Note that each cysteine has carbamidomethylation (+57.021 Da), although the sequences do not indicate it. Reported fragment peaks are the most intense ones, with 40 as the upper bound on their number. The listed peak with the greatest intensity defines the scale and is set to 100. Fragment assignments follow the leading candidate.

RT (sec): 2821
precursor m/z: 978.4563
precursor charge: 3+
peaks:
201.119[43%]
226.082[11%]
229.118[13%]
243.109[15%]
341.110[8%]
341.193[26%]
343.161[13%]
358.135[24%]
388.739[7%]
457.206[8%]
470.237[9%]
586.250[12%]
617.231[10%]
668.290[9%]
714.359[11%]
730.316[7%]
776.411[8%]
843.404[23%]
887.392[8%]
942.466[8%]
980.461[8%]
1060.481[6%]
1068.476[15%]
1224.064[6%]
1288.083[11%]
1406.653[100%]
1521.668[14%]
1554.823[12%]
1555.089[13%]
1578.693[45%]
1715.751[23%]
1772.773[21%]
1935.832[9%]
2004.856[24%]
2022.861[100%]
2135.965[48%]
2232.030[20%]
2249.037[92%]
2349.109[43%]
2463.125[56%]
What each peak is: 341.193 y3, 470.237 y4, 714.359 y6, 843.404 y7, 980.461 y8, 1406.653 y14, 1521.668 y15, 1578.693 y16, 1715.751 y17, 1772.773 y18, 1935.832 y19, 2022.861 y20, 2135.965 y21, 1068.476 y21^2+, 2249.037 y22, 2463.125 y24, 229.118 b2, 343.161 b3, 586.250 b5, 2004.856 y20-H2O, 2232.030 y22-NH3, 668.290 b6-NH3, 1224.064 b24-NH3^2+, 1288.083 b25-H2O^2+, 243.109 internal NQ, 358.135 internal NQD, 457.206 internal NQDV
Plausible peptides:
#1 DINQDVLISYGHGDGGGGPTHEMLEHGK	confident
Modified residues: none
Formula: C124H189N37O44S
Calculated mass: 2932.3410 Da
Precursor mass error: +2.1 ppm
Share of listed intensity explained: 81%
Backbone bonds with an ion: 18 of 27
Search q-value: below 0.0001
Neutral mass: 2932.347 Da

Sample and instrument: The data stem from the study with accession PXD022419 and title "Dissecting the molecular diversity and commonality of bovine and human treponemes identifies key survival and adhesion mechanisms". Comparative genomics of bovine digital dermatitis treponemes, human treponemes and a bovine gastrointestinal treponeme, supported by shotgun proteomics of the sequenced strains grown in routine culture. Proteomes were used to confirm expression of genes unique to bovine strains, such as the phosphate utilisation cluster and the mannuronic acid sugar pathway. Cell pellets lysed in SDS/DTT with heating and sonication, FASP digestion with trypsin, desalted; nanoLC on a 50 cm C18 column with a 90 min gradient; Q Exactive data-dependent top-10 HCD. Sample conditions: organism: Treponema phagedenis; material: cell pellet. The proteins underwent trypsin digestion. The experiment used Q Exactive as its mass spectrometer.